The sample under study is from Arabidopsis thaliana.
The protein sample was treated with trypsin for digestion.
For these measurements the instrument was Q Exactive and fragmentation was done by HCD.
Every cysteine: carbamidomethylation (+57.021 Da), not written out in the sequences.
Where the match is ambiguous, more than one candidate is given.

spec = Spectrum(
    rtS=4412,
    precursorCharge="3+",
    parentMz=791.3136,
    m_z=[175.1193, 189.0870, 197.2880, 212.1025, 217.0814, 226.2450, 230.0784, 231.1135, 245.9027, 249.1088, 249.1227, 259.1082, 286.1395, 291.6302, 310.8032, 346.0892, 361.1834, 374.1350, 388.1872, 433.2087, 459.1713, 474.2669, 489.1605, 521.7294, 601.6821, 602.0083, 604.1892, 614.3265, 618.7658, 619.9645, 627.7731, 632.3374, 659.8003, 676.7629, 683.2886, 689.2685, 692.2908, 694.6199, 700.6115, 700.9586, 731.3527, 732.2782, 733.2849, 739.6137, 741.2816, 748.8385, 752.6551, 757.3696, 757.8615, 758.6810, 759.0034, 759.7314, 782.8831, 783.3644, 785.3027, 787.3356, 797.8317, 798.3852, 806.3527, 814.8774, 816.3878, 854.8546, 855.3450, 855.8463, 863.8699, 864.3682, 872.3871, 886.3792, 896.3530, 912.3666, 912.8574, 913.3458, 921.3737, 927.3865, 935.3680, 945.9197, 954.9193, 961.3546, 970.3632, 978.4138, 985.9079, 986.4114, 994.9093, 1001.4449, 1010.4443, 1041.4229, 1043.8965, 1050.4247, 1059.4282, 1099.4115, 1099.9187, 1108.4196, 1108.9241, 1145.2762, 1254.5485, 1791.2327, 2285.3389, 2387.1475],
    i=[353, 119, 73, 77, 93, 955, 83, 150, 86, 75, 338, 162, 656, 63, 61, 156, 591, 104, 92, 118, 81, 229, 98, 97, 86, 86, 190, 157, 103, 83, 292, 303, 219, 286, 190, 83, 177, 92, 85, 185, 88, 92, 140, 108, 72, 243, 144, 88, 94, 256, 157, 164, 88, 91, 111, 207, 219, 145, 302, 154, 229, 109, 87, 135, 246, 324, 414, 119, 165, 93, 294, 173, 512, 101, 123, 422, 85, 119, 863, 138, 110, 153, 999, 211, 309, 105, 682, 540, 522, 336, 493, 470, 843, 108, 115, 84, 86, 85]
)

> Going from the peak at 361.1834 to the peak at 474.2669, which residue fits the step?
The separation is 113.0835, consistent with leucine or isoleucine (L/I) at residue mass 113.0841.

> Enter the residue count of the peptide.
The peptide has 20 residues.

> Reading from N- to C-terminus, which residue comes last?
The residue is arginine (R).

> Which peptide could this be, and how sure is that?
GVEFDDDLET[+79.9663]EKS[+79.9663]DGTIGER 95%

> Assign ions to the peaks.
ion	m/z
y1	175.1193
b3	286.1395
internal DDD	346.0892
y3	361.1834
b4	433.2087
internal DDDL	459.1713
y4	474.2669
y9^2	521.7294
y6-H2O	614.3265
y11-H3PO4^2	627.7731
y6	632.3374
y11^2	676.7629
y12-H3PO4^2	692.2908
y12-H2O^2	732.2782
y12^2	741.2816
y13-H3PO4^2	748.8385
precursor-H2O^3	785.3027
y13^2	797.8317
y14-H3PO4^2	806.3527
y8-H3PO4	816.3878
y14^2	855.3450
y14^2 13C	855.8463
y15-H3PO4^2	863.8699
y15-H3PO4^2 13C	864.3682
y8-H2O	896.3530
y15^2	912.8574
y16-H3PO4^2	921.3737
y16-H2O^2	961.3546
y16^2	970.3632
b18-H3PO4^2	985.9079
b18-H3PO4^2 13C	986.4114
y17-H3PO4^2	994.9093
y17^2	1043.8965
b19-H3PO4^2	1050.4247
y18-H3PO4^2	1059.4282
b19^2	1099.4115
y18-NH3^2	1099.9187
y18^2	1108.4196
y18^2 13C	1108.9241
y11-H3PO4	1254.5485

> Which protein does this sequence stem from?
Protein PLASTID MOVEMENT IMPAIRED 1 (PMI1, Q9C8E6), residues 395 to 414; number of other genes with the same peptide: 2.

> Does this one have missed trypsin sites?
1 missed: after K12.

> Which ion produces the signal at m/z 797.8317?
That's y13^2 at m/z 797.8317, in other words the last 13 residues (LETEKSDGTIGER), charge 2+.